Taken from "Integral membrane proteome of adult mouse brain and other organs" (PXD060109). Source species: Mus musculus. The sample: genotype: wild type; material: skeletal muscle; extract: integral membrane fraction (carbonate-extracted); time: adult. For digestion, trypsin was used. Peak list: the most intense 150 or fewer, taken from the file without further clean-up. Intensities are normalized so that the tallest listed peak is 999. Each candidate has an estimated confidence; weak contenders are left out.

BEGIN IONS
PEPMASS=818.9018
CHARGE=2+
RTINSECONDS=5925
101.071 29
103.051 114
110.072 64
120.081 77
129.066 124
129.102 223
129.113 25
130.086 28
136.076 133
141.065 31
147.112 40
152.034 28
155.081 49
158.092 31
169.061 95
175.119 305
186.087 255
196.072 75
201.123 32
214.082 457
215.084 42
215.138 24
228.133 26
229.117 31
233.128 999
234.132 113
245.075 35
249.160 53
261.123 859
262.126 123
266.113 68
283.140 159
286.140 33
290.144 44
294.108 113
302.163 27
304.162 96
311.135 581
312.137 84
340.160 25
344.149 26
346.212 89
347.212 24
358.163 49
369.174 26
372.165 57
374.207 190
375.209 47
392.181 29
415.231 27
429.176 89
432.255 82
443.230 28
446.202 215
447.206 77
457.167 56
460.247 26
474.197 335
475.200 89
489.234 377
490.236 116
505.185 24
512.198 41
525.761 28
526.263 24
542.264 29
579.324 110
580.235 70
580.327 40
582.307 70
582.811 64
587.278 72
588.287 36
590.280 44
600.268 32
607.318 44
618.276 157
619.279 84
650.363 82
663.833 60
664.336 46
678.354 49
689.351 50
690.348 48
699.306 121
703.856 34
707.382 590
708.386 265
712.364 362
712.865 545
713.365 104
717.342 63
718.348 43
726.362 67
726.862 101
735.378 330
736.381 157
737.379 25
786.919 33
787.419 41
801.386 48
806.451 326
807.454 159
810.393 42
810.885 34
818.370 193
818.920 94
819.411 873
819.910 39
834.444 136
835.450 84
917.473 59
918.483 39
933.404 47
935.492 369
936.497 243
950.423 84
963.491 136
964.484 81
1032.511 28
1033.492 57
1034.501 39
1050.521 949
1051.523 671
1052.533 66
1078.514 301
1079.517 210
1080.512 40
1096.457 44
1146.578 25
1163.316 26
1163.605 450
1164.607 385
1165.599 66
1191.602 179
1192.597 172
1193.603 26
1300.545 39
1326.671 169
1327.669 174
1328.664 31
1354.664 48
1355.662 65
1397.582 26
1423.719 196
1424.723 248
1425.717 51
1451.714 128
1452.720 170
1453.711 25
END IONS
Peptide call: [Formyl]-GQPYIDEVGAFKER
Confidence: 80%
Peak labels: 233.128 (internal-PY-CO); 1050.521 (y9); 261.123 (internal-PY); 1051.523 (y9 isotope); 707.382 (y6); 311.135 (b3); 712.865 (y12++ isotope); 214.082 (b2); 1163.605 (y10); 1164.607 (y10 isotope); 489.234 (internal-PYID); 935.492 (y8); 712.364 (y12++); 474.197 (b4); 806.451 (y7); 175.119 (y1); 708.386 (y6 isotope); 186.087 (a2); 1424.723 (y12 isotope); 936.497 (y8 isotope); 446.202 (a4); 1423.719 (y12); 374.207 (internal-PYI); 1327.669 (y11 isotope); 1326.671 (y11); 283.140 (a3); 807.454 (y7 isotope); 618.276 (internal-PYIDE); 136.076 (imm(Y)); 129.066 (internal-GA); 262.126 (internal-PY isotope); 490.236 (internal-PYID isotope); 234.132 (internal-PY-CO isotope); 294.108 (b3-NH3); 579.324 (y4); 713.365 (y12++ 2nd isotope); 304.162 (y2); 475.200 (b4 isotope); 312.137 (b3 isotope); 619.279 (internal-PYIDE isotope); 432.255 (y3); 650.363 (y5); 120.081 (imm(F)); 447.206 (a4 isotope); 196.072 (b2-H2O); 587.278 (b5); 582.307 (y10++); 1052.533 (y9 2nd isotope); 582.811 (y10++ isotope); 717.342 (internal-PYIDEV); 663.833 (y11++); 1033.492 (y9-NH3); 457.167 (b4-NH3); 1425.717 (y12 2nd isotope); 358.163 (internal-IDE); 375.209 (internal-PYI isotope); 664.336 (y11++ isotope); 718.348 (internal-PYIDEV isotope); 810.393 (prec-NH3++); 215.084 (b2 isotope); 580.327 (y4 isotope); 1034.501 (y9-NH3 isotope); 588.287 (b5 isotope); 245.075 (internal-DE); 703.856 (y12-NH3++); 286.140 (internal-EVG); 201.123 (internal-ID-CO); 158.092 (y1-NH3); 1328.664 (y11 2nd isotope); 229.117 (internal-ID); 101.071 (imm(Q)); 392.181 (internal-YID); 1032.511 (y9-H2O); 525.761 (y9++); 415.231 (y3-NH3); 228.133 (internal-VGA); 129.113 (imm(R)); 1146.578 (y10-NH3); 526.263 (y9++ isotope)